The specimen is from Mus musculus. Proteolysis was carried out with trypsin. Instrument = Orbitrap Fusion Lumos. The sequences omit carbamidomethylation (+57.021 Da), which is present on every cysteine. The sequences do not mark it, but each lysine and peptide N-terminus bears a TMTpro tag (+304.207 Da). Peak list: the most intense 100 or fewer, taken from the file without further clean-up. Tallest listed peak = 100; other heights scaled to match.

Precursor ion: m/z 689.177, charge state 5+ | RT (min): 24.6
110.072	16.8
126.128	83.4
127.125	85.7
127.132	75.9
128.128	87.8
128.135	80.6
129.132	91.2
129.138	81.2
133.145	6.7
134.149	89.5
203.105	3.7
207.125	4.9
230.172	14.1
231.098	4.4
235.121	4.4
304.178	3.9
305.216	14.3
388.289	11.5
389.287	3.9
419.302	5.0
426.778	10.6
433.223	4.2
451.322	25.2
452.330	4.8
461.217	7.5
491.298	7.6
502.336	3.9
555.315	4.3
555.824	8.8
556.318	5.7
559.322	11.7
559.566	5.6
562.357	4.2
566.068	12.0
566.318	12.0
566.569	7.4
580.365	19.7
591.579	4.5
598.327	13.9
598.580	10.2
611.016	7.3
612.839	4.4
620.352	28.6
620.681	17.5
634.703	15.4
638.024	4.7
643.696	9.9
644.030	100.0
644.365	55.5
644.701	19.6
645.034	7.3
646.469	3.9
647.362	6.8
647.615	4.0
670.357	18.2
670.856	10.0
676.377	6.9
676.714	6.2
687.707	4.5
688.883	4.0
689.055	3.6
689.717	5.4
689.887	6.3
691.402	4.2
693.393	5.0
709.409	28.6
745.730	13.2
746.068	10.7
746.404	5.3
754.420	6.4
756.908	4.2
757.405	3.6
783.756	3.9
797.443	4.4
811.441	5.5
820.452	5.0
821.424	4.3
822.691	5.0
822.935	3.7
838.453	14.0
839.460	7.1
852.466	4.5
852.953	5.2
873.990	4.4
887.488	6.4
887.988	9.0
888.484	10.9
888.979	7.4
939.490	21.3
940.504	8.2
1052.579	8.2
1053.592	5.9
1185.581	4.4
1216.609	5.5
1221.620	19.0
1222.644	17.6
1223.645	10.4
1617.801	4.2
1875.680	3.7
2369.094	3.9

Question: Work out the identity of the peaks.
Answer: 451.322 (y1+), 580.365 (y2+), 709.409 (y3+), 838.453 (y4+), 939.490 (y5+), 1052.579 (y6+), 756.908 (y10++), 426.778 (b2++), 491.298 (b3++), 555.824 (b4++), 612.839 (b5++), 670.357 (b6++), 620.352 (b8+++), 644.030 (b9+++), 676.377 (b10+++), 754.420 (b12+++), 797.443 (b13+++), 562.357 (y2-H2O+), 691.402 (y3-H2O+), 821.424 (y4-NH3+), 1222.644 (y16-NH3++), 203.105 (int TE-CO), 207.125 (int PH-CO), 231.098 (int TE), 235.121 (int PH), 461.217 (int PPHE), 110.072 (H immonium), 305.216 (intact tag), 126.128 (reporter), 127.125 (reporter), 127.132 (reporter), 128.128 (reporter), 128.135 (reporter), 129.132 (reporter), 129.138 (reporter), 133.145 (reporter), 134.149 (reporter), 452.330 (y1+ isotope), 620.681 (b8+++ isotope), 644.365 (b9+++ isotope), 644.701 (b9+++ 2nd isotope), 645.034 (b9+++ 3rd isotope), 670.856 (b6++ isotope), 676.714 (b10+++ isotope), 757.405 (y10++ isotope), 839.460 (y4+ isotope)

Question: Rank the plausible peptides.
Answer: KDEENDSKAPPHELTEEEK
Probability correct: 0.99
Other candidates: n/a